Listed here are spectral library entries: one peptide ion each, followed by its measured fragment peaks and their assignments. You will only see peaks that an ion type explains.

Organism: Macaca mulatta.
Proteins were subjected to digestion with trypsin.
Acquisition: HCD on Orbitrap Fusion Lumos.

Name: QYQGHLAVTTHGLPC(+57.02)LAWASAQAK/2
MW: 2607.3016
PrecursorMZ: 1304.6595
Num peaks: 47
218.149 5 y2
329.182 6 y3-17
346.209 12 y3
417.246 14 y4
504.278 35 y5
575.316 29 y6
597.245 22 b5-17
614.269 12 b5
710.328 17 b6-17
727.354 19 b6
761.395 26 y7
780.376 6 b7-18
781.363 22 b7-17
798.391 18 b7
832.428 14 y8
880.432 22 b8-17
897.459 21 b8
915.953 10 b17-17^2
945.511 6 y9
981.486 7 b9-17
998.511 7 b9
1044.514 9 b19-17^2
1082.534 6 b10-17
1095.069 5 y21^2
1095.572 8 y21^2 M+1
1123.542 6 b21-17^2
1187.581 7 b22-17^2
1202.599 69 y11
1218.609 5 b11-18
1219.589 10 b11-17
1236.615 7 b11
1276.615 11 b12-17
1293.627 6 b12
1295.652 26 precursor-18^2
1296.149 100 precursor-17^2
1315.685 6 y12
1372.702 28 y13
1388.702 9 b13-18
1389.698 29 b13-17
1406.718 27 b13
1509.760 17 y14
1610.809 11 y15
1711.862 24 y16
1810.918 14 y17
1830.882 8 b17-17
1881.960 17 y18
1995.036 6 y19
Match confidence: 99%

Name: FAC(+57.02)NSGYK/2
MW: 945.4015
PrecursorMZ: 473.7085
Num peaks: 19
120.080 100 immonium F
129.102 11 y1-18
130.086 4 y1-17
133.043 10 immonium C(cam)
136.076 3 immonium Y
147.113 9 y1
191.118 46 a2
219.113 16 b2
232.075 3 internal AC(+57.02)
310.175 5 y2
362.112 3 internal C(+57.02)NS
364.651 3 y6^2
367.199 6 y3
454.230 7 y4
568.273 15 y5
710.290 3 y6-18
711.278 6 y6-17
728.304 70 y6
799.341 56 y7
Match confidence: 99%

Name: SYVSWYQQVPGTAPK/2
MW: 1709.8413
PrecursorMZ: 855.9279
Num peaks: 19
159.092 21 immonium W
223.108 41 a2
226.157 8 y2-18
244.166 23 y2
251.103 42 b2
274.119 14 internal SW
315.204 7 y3
327.168 9 internal PGTA
350.171 10 b3
437.196 11 b4
570.326 100 y6
605.271 11 b5-18
669.400 17 y7
797.447 11 y8
908.486 11 y9-17
925.504 16 y9
1088.578 27 y10
1361.699 13 y12
1362.696 14 y12 M+1
Match confidence: 99%